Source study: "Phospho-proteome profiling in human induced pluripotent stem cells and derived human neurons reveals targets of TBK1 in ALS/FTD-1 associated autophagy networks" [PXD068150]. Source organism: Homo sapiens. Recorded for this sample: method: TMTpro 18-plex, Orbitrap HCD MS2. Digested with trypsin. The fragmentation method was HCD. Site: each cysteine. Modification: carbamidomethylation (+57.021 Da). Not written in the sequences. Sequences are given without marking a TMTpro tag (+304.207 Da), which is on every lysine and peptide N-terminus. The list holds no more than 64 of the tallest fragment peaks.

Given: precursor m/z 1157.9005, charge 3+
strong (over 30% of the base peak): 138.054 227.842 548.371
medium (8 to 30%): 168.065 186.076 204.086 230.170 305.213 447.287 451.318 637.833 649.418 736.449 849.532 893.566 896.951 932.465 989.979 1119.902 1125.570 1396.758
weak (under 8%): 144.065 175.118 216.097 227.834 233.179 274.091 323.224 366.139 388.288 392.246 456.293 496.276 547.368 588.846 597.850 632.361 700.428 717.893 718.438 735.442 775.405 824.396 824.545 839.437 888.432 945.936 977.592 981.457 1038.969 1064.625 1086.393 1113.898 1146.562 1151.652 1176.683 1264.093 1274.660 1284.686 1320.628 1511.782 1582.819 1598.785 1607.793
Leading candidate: SKS(+79.97)PADSGNDQDANGTSSSQLSTPK [90%]
Modified residues: phosphorylation on S3; Molecular formula: C121[13C]21H235N34[15N]6O57P; Theoretical neutral mass: 3470.6984 Da; Precursor mass error: -5.4 ppm; Explained intensity: 55%; Bonds covered: 17 of 24; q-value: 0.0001; Protein match: Neuronal migration protein doublecortin (DCX, O43602); Protein positions: 304-328; Taxon: Homo sapiens
Peak annotations:
  451.318 y1
  548.371 y2
  649.418 y3
  736.449 y4
  849.532 y5
  977.592 y6
  1064.625 y7
  1151.652 y8
  1396.758 y11
  392.246 b1
  824.545 b2
  496.276 b3 2+
  1274.660 b6
  637.833 b6 2+
  824.396 b10 2+
  888.432 b11 2+
  945.936 b12 2+
  981.457 b13 2+
  718.438 y4-H2O
  893.566 b3-H3PO4
  447.287 b3-H3PO4 2+
  1176.683 b6-H3PO4
  588.846 b6-H3PO4 2+
  632.361 b7-H3PO4 2+
  717.893 b9-H3PO4 2+
  775.405 b10-H3PO4 2+
  839.437 b11-H3PO4 2+
  896.951 b12-H3PO4 2+
  932.465 b13-H3PO4 2+
  216.097 internal SQ
  305.213 whole tag